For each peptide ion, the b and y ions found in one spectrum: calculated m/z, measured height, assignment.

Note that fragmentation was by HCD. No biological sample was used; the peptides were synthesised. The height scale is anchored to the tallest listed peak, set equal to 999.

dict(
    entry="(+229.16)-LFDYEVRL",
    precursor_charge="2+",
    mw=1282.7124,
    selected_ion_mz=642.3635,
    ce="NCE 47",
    mz=np.array([605.350,343.254,387.271,679.377,768.413,490.323,897.456,288.203,941.473,132.102,516.314,794.404]),
    intensity=np.array([999,340,320,180,170,140,130,90,50,20,20,20]),
    ann=["b3","b1","y3","y5","b4","b2","b5","y2","y7","y1","y4","y6"]
)

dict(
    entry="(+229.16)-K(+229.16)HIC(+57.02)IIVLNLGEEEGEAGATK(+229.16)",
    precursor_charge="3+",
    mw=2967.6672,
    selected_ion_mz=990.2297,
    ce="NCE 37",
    mz=np.array([499.305,555.847,612.389,376.276,661.923,477.323,419.289,676.419,605.382,362.747,862.483,587.428,724.487,548.361,991.526,997.602,775.486,1110.686,1306.632,837.571,718.465,1223.770,805.462,1120.568,1249.611,294.218,832.028,1322.838]),
    intensity=np.array([999,809,779,500,380,250,230,220,200,180,150,110,100,90,90,90,80,80,80,70,60,60,50,40,30,20,20,20]),
    ann=["b4^2","b5^2","b6^2","y1","b7^2","y2","b3^2","y5","y4","b2^2","y7","b1","b2","y3","y8","b4","b9^2","b5","y11","b3","b8^2","b6","y6","y9","y10","b1^2","b10^2","b7"]
)

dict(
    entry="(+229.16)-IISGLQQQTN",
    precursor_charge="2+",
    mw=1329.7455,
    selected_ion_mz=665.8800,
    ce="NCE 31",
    mz=np.array([841.534,713.476,600.392,969.593,234.108,1097.652,456.338,133.061,543.370,343.254,362.167,490.226]),
    intensity=np.array([999,949,599,509,220,210,150,140,130,120,30,20]),
    ann=["b6","b5","b4","b7","y2","b8","b2","y1","b3","b1","y3","y4"]
)

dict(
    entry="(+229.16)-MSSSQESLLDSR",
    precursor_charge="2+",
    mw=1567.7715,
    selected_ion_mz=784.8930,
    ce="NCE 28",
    mz=np.array([262.151,1307.635,361.211,879.408,690.378,1208.575,175.119,966.440,1079.524,448.243,750.365,535.275,622.307,1192.608,377.178,1034.511,1121.543,490.262,819.421,947.479]),
    intensity=np.array([999,260,110,80,60,60,50,50,50,40,40,30,30,30,20,20,20,10,10,10]),
    ann=["y2","b10","b1","b6","y6","y11","y1","b7","b8","b2","b5","b3","b4","b9","y3","y9","y10","y4","y7","y8"]
)

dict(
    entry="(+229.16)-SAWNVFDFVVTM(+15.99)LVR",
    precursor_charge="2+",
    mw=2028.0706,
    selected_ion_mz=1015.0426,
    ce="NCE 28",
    mz=np.array([1049.525,787.430,688.362,388.239,980.560,175.119,574.319,317.202,1295.662,1242.655,1196.594,1394.731,1455.766,934.498,1095.587,1341.724,1641.846,734.423,635.354,1712.883,1854.966,274.187,387.271,1495.778,833.491]),
    intensity=np.array([999,619,539,500,480,450,450,380,320,300,230,230,220,190,130,100,100,90,70,70,60,50,50,50,30]),
    ann=["b7","b5","b4","b2","y8","y1","b3","b1","b9","y10","b8","b10","y12","b6","y9","y11","y13","y6","y5","y14","b14","y2","y3","b11","y7"]
)

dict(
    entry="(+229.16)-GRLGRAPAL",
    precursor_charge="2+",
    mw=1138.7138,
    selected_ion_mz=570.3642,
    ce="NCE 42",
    mz=np.array([300.192,385.253,504.817,584.352,697.436,613.398,443.293,371.229,420.772,469.298,203.139,287.192,132.102,427.272,527.330,307.203,769.499,937.589]),
    intensity=np.array([999,911,500,323,323,294,264,206,206,206,147,118,88,88,88,59,59,59]),
    ann=["y3","b5^2","b8^2","y6","y7","b4","b2","y4","b6^2","b7^2","y2","b1","y1","y8^2","y5","b4^2","b5","b7"]
)

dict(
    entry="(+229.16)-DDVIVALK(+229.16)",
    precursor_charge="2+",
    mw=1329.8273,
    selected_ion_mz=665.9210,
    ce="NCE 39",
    mz=np.array([460.224,376.276,672.377,559.292,771.445,560.397,659.465,842.482,345.197,489.360,871.618,772.549,955.566,986.645]),
    intensity=np.array([999,589,559,519,380,370,360,310,280,230,130,110,80,70]),
    ann=["b2","y1","b4","b3","b5","y3","y4","b6","b1","y2","y6","y5","b7","y7"]
)

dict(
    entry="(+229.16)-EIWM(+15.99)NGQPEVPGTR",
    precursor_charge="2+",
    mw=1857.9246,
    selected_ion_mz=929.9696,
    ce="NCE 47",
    mz=np.array([359.213,472.297,430.241,175.119,529.309,658.376,755.405,276.167,333.188,940.485,1054.528]),
    intensity=np.array([999,350,280,230,200,150,80,30,20,20,20]),
    ann=["b1","b2","y4","y1","y5","b3","y7","y2","y3","y9","y10"]
)

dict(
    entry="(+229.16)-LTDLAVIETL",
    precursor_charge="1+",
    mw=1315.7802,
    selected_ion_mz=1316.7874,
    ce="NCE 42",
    mz=np.array([559.329,672.413,743.450,343.254,444.302,842.518]),
    intensity=np.array([999,310,290,170,80,40]),
    ann=["b3","b4","b5","b1","b2","b6"]
)

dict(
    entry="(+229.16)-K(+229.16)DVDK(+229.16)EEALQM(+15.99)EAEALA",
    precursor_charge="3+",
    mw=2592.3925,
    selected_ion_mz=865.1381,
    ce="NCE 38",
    mz=np.array([922.540,801.969,858.511,766.450,458.779,351.731,203.139,916.550,702.455,701.929,1060.579,637.408,587.428,996.058,1160.619,1096.098,294.218,401.265,274.176]),
    intensity=np.array([999,899,899,616,433,416,333,300,283,266,133,117,100,100,83,67,50,50,17]),
    ann=["b10^2","b8^2","b9^2","b7^2","b4^2","b2^2","y2","b4","b2","b6^2","b12^2","b5^2","b1","b11^2","b14^2","b13^2","b1^2","b3^2","y3"]
)

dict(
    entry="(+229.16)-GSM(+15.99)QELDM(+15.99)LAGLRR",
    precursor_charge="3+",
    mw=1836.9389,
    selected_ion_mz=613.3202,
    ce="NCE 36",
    mz=np.array([175.119,416.745,572.363,1006.471,521.259,649.318,501.326,286.685,343.227,374.224,530.800,251.166,287.192,685.447,832.482,891.444,222.656,659.351,1153.507]),
    intensity=np.array([999,894,368,368,315,315,263,210,210,210,158,105,105,105,105,105,53,53,53]),
    ann=["y1","y7^2","y5","b7","b3","b4","y4","y5^2","y6^2","b2","y9^2","y4^2","b1","y6","y7","b6","y3^2","y11^2","b8"]
)